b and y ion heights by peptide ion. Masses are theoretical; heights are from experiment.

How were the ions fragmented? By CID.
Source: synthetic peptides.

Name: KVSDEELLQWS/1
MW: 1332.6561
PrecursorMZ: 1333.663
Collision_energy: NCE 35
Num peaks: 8
430.230 1 b4
559.272 2 b5
688.315 6 b6
801.399 14 b7
904.441 2 y7
914.483 44 b8
1042.542 61 b9
1228.621 100 b10

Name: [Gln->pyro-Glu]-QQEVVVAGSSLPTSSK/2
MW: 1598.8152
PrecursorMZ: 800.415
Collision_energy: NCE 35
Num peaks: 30
240.098 3 b2
321.177 5 y3
369.140 9 b3
422.225 3 y4
432.227 2 y9 2+
467.746 2 y10 2+
468.209 24 b4
517.280 2 y11 2+
519.277 100 y5
567.277 50 b5
616.348 7 y13 2+
632.361 40 y6
666.346 58 b6
680.870 3 y14 2+
719.393 21 y7
737.383 62 b7
744.899 4 y15 2+
806.425 8 y8
863.447 62 y9
881.436 23 b9
934.484 49 y10
968.468 9 b10
1033.552 34 y11
1081.552 21 b11
1132.621 13 y12
1178.605 1 b12
1231.689 3 y13
1360.732 3 y14
1366.685 3 b14
1453.717 6 b15

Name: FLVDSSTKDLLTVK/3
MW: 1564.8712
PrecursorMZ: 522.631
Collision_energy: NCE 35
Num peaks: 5
261.160 9 b2
546.319 3 y10 2+
603.832 5 y11 2+
653.367 100 y12 2+
710.390 5 b13 2+

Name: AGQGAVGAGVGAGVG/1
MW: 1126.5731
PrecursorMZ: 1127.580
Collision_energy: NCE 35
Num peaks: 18
459.256 1 y6
484.251 5 b6
516.278 2 y7
541.273 4 b7
587.315 5 y8
612.310 6 b8
644.336 19 y9
669.331 5 b9
743.405 10 y10
768.400 27 b10
814.442 3 y11
825.421 9 b11
871.463 4 y12
896.458 25 b12
953.480 16 b13
999.522 4 y13
1052.548 100 b14
1056.543 1 y14